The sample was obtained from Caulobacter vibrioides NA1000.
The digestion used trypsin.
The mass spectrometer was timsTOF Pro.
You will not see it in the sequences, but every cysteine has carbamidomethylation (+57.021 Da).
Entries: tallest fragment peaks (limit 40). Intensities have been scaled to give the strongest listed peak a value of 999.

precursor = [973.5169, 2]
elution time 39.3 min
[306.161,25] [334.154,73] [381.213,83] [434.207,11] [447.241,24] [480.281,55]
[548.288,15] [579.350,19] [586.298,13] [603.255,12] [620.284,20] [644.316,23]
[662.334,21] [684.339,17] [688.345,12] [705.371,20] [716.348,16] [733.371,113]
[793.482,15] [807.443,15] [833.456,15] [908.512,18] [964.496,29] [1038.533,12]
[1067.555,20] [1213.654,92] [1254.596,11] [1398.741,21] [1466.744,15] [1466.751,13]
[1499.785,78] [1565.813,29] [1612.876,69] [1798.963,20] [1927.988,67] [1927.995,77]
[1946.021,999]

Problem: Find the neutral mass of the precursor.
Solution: It is 1945.019 Da, since (m/z − 1.00728) × 2 gives that value.

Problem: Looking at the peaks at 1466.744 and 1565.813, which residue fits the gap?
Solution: The residue matching the gap of 99.069 is valine (V), residue mass 99.068.

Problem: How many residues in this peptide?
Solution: Residue count: 17.

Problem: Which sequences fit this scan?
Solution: FWITNAPHADTLVVYAK (confidence 0.99)

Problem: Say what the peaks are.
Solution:
precursor: 1946.021
b6: 733.371
y11: 1213.654
y3: 381.213
y14: 1499.785
b2: 334.154
y15: 1612.876
y4: 480.281
precursor-H2O++: 964.496
b14: 1565.813
a2: 306.161
b3: 447.241
b5-H2O: 644.316
y13: 1398.741
b5: 662.334
a6: 705.371
y16: 1798.963
y5: 579.350
y8: 908.512
b12++: 684.339
b6-NH3: 716.348
b13: 1466.744
y7: 793.482
b4: 548.288
b9: 1038.533
b11: 1254.596

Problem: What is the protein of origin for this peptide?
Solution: Isovaleryl-CoA dehydrogenase, mitochondrial (CCNA_02254, A0A0H3C9D3), residues 163 to 179.